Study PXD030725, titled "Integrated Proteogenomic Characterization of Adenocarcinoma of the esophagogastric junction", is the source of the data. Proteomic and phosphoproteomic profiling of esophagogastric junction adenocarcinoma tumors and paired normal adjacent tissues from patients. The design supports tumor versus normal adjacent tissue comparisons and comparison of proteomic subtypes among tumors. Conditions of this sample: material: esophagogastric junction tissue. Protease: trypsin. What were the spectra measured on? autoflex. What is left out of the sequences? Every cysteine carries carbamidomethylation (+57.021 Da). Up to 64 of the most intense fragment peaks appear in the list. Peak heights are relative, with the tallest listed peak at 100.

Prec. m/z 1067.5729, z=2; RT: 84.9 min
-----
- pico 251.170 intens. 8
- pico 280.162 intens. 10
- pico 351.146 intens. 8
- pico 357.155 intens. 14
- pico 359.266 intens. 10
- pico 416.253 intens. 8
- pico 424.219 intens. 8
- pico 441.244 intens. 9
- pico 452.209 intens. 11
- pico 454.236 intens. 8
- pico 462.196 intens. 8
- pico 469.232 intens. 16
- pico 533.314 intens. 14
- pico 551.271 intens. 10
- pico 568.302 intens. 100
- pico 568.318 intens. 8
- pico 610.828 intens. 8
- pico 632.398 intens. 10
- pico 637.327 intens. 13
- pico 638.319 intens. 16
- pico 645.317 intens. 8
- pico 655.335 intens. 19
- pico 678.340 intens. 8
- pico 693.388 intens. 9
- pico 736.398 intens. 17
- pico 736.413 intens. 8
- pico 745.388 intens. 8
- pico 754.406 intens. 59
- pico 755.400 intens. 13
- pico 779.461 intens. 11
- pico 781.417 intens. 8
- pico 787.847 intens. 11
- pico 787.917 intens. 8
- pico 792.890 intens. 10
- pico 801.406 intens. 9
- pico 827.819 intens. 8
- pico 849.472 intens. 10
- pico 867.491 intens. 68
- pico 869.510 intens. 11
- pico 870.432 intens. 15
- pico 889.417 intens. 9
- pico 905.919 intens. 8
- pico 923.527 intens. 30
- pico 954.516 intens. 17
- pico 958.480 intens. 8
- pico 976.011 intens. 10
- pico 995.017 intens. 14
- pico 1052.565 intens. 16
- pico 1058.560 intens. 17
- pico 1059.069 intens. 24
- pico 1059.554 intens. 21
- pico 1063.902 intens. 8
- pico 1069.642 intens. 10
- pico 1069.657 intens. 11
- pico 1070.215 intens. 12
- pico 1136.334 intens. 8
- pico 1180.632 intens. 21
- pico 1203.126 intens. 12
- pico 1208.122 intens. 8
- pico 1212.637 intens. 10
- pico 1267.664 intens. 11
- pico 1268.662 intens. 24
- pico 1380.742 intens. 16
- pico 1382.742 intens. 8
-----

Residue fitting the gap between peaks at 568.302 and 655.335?
It works out to 87.033, which fits serine (S) (residue mass 87.032).

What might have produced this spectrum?
PSGNLVSVLSGAEGSFVSSLVK (0.99)

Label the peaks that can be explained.
b6 568.302 | b9 867.491 | b8 754.406 | y9 923.527 | precursor-NH3(2+) 1059.069 | b14 1268.662 | y12 1180.632 | b7 655.335 | b8-H2O 736.398 | precursor-H2O(2+) 1058.560 | b10 954.516 | b5 469.232 | y14 1380.742 | b7-NH3 638.319 | y10 1052.565 | b7-H2O 637.327 | y7 779.461 | b5-NH3 452.209 | y13 1267.664 | b9-H2O 849.472 | y3 359.266 | y6 632.398 | a5 441.244

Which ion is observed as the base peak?
The ion b6 gives the peak at m/z 568.302; it corresponds to the first 6 residues (PSGNLV), charge 1+.

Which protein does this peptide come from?
Regenerating islet-derived protein 3-alpha (REG3A, Q06141), residues 72 to 93.

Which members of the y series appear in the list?
y3, y6, y7, y9, y10, y12, y13 and y14.